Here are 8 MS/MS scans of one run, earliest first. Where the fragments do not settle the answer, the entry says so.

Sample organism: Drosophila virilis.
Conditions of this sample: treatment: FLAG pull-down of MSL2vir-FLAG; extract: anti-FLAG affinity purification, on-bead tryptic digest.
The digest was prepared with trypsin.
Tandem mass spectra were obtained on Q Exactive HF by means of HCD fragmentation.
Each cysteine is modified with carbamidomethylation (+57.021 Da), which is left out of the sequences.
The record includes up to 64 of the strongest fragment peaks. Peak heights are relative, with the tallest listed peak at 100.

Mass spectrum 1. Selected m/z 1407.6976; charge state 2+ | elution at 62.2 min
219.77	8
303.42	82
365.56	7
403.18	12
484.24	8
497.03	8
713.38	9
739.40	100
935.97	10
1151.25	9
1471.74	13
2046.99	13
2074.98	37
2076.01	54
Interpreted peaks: 739.40 is y7; 2074.98 is b20; 2046.99 is a20; 403.18 is b4; 484.24 is b5-H2O
Putative peptide: TTEAVVSAEGAVIDRPEGYEPPVQEAV selected as M+1 (0.60)

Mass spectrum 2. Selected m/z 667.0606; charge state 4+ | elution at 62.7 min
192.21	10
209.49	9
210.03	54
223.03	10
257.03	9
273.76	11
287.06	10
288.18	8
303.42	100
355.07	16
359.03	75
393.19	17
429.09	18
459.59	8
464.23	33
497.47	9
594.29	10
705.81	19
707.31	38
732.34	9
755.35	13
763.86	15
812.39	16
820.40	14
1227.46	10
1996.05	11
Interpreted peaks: 707.31 is y6; 705.81 is b11-NH3++; 393.19 is y3; 763.86 is b12++; 820.40 is b13++; 755.35 is b12-NH3++
Putative peptide: QSYVNRDYYHTVLWMNEAMSR selected as M+2 (0.90)
Molecular formula: C117H171N33O35S2
Monoisotopic mass: 2662.2057 Da
Source protein: procollagen-proline 4-dioxygenase (Dvir\GJ24502, B4LYM5)

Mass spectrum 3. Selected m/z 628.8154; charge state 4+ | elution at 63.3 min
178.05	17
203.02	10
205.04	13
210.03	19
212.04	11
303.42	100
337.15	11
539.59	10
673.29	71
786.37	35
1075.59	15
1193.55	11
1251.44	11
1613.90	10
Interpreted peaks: 673.29 is b6; 786.37 is b7; 1075.59 is y10; 337.15 is b6++
Putative peptide: TREGNDLYNEMIESGVISLKDK selected as M+1 (0.55)

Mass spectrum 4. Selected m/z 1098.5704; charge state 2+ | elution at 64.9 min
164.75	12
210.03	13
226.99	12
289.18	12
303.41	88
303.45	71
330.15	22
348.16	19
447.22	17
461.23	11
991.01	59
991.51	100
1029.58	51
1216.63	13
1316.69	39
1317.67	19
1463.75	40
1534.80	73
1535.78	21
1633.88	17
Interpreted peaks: 991.51 is y19++ M+1; 1534.80 is y15; 991.01 is y19++; 1029.58 is y10; 1463.75 is y14; 1316.69 is y13; 330.15 is int(PSY-H2O); 348.16 is int(PSY); 1633.88 is y16; 447.22 is int(PSYV); 289.18 is y3; 461.23 is y5
Putative peptide: ITPSYVAFTADGERLIGDAAK selected as M+1 (0.90)
Molecular formula: C98H155N25O32
Monoisotopic mass: 2194.1270 Da
Source protein: Endoplasmic reticulum chaperone BIP (Dvir\GJ16781, B4M8B4)

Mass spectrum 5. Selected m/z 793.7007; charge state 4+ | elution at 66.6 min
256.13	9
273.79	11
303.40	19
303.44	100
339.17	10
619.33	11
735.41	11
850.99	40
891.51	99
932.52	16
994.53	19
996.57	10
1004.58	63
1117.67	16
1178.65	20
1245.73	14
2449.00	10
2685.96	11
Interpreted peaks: 891.51 is y8; 1004.58 is y9; 850.99 is y16++; 1178.65 is b12; 994.53 is b10; 1117.67 is y10; 932.52 is y17++; 1245.73 is y11; 735.41 is b14++; 996.57 is y18++; 256.13 is int(PAS)
Putative peptide: LISHAGSLTNLAKYPASTVQILGAEKALFR selected as M+2 (0.90)
Molecular formula: C144H237N39O41
Monoisotopic mass: 3168.7659 Da
Source protein: Nucleolar protein 56 (Dvir\GJ22835, B4LXU2)

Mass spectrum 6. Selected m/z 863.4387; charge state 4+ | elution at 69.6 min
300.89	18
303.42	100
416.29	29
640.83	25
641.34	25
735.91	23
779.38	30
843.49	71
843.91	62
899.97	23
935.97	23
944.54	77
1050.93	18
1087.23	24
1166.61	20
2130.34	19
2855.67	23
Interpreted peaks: 944.54 is y10; 843.49 is y9; 843.91 is b15++; 779.38 is b14++; 416.29 is y4; 641.34 is b12++; 935.97 is b17++; 1166.61 is b11
Putative peptide: DGKRPVLADDVN[Deamidated]FEELAAQTDGYTGADLAGLVK selected as M+1 (0.75) / DGKRPVLADDVNFEELAAQTDGYTGADLAGLVK selected as M+2 (0.15)
The extra dalton could be deamidation or an isotope peak.
Source protein: AAA+ ATPase domain-containing protein (Dvir\GJ12996, B4LDW8)

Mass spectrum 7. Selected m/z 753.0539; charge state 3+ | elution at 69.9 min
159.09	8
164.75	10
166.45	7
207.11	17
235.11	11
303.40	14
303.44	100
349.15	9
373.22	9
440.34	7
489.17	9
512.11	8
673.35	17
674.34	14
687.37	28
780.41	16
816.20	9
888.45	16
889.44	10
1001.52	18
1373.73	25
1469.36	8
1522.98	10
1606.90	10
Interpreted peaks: 687.37 is y12++; 1373.73 is y12; 1001.52 is y9; 207.11 is a2; 673.35 is y6; 780.41 is y13++; 235.11 is b2; 349.15 is int(SNF); 373.22 is int(PFK); 159.09 is imm(W)
Putative peptide: YASNFLWPFKLNTPTGGWR selected as M+2 (0.90)
Molecular formula: C109H151N27O26
Monoisotopic mass: 2254.1324 Da
Source protein: Large ribosomal subunit protein uL30 (Dvir\GJ17944, B4M9C2)

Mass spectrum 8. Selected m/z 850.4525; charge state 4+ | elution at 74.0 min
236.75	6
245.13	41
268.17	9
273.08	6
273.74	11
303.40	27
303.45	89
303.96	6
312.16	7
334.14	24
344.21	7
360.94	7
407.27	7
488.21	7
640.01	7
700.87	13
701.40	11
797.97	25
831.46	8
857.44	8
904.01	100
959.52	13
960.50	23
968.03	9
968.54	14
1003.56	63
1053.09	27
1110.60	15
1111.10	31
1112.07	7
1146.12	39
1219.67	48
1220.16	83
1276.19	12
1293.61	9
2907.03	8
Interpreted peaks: 904.01 is y16++; 1003.56 is y18++; 1219.67 is y22++; 245.13 is b2; 1146.12 is y21++; 1111.10 is y20++ M+1; 1053.09 is y19++; 797.97 is y14++; 334.14 is int(FAD); 960.50 is b9; 1110.60 is y20++; 959.52 is y17-NH3++; 1276.19 is y23++; 1293.61 is b12; 968.03 is y17++; 407.27 is y3; 344.21 is b3
Putative peptide: MLVGMVDTIFADVAQPDQGRIVALNAQHFLK selected as M+1 (0.90)
Molecular formula: C152H245N41O43S2
Monoisotopic mass: 3396.7686 Da
Source protein: rRNA 2'-O-methyltransferase fibrillarin (Dvir\GJ21690, B4LL69)